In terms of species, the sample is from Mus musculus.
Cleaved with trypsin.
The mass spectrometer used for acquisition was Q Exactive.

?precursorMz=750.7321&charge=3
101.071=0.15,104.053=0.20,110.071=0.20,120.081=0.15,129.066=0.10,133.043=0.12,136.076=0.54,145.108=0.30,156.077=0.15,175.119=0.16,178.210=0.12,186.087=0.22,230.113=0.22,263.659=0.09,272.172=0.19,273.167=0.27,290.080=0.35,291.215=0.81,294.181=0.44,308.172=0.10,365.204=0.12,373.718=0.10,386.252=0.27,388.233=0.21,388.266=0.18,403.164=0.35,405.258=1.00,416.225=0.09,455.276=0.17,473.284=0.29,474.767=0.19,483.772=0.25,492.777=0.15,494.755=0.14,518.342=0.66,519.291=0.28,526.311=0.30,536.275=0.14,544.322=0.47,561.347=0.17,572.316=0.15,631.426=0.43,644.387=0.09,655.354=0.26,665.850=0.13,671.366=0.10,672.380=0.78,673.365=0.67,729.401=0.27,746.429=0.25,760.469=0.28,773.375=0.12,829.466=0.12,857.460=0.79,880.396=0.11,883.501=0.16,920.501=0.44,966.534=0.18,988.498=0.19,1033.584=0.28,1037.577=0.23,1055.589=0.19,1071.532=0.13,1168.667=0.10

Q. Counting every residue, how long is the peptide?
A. 17 residues long.

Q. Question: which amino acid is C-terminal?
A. Lysine [K].

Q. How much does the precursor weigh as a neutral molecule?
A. The m/z less the proton mass (1.00728), all multiplied by 3, is 2249.174 Da.

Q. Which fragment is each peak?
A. 291.215 y1+, 405.258 y2+, 518.342 y3+, 631.426 y4+, 760.469 y5+, 920.501 y6+, 1033.584 y7+, 273.167 b1+, 386.252 b2+, 473.284 b3+, 544.322 b4+, 672.380 b5+, 729.401 b6+, 857.460 b7+, 988.498 b8+, 388.233 y2-NH3+, 572.316 y8-H2O++, 455.276 b3-H2O+, 526.311 b4-H2O+, 655.354 b5-NH3+, 1071.532 b9-H2O+, 644.387 a5+, 829.466 a7+, 186.087 int. QG, 230.113 int. TQ, 290.080 int. C(+57.02)E, 403.164 int. LC(+57.02)E, 101.071 immonium Q, 104.053 immonium M, 133.043 immonium C(cam), 145.108 cleaved tag

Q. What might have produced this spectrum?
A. (+144.10)-QLSAQGQMTQLC(+57.02)ELINK(+144.10)
Confidence: 99%

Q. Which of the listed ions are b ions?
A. b1, b2, b3, b4, b5, b6, b7 and b8.

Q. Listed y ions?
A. y1, y2, y3, y4, y5, y6 and y7.